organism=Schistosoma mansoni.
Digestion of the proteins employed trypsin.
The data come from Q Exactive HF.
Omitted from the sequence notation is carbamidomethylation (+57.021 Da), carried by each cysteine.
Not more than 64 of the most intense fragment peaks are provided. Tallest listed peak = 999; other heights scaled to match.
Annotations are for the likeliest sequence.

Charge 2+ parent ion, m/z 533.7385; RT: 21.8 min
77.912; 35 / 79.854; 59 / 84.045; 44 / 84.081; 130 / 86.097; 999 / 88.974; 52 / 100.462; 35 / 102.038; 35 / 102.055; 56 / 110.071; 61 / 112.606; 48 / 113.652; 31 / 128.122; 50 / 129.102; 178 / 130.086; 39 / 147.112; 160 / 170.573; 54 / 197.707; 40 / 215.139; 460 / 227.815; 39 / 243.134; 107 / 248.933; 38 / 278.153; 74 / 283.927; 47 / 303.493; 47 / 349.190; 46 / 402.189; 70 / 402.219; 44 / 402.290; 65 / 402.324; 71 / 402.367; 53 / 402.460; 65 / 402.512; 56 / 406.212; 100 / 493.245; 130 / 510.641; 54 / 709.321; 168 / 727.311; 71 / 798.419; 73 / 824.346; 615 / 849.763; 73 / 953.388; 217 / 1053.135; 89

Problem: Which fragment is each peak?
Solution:
147.112 → y1
278.153 → y2
349.190 → y3
406.212 → y4
493.245 → y5
709.321 → y7
824.346 → y8
953.388 → y9
243.134 → b2
129.102 → y1-18
130.086 → y1-17
215.139 → a2
84.045 → imm E-18
84.081 → imm K-17
86.097 → imm L/I
102.055 → imm E

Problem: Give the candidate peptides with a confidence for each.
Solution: LEDSESGAMK, 99%

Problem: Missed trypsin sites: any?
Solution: The peptide contains none.

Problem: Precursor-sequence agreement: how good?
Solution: Taking 533.7397 as the calculated m/z, the error equals -2.2 ppm.